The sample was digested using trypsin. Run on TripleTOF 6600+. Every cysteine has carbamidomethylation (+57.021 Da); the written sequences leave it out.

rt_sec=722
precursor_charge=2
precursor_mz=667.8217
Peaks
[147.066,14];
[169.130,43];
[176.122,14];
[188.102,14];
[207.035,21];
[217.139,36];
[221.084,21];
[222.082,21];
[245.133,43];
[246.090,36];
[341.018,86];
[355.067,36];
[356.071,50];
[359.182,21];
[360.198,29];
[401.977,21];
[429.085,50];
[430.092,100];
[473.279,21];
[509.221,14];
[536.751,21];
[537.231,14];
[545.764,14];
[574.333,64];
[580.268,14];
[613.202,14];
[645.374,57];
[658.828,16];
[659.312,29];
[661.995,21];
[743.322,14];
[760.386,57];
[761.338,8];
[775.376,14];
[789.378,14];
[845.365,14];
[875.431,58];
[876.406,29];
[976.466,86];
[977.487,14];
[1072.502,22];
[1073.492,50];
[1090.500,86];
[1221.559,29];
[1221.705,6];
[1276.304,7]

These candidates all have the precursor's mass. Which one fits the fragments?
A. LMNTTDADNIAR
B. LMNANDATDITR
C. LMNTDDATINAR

C: LMNTDDATINAR.

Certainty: high, 99%
Ion assignments: 360.198 -> y3, 473.279 -> y4, 574.333 -> y5, 645.374 -> y6, 760.386 -> y7, 875.431 -> y8, 976.466 -> y9, 1090.500 -> y10, 545.764 -> y10²⁺, 1221.559 -> y11, 245.133 -> b2, 1072.502 -> y10-H2O, 1073.492 -> y10-NH3, 536.751 -> y10-H2O²⁺, 217.139 -> a2, 658.828 -> p-H2O²⁺, 659.312 -> p-NH3²⁺, 246.090 -> internal-MN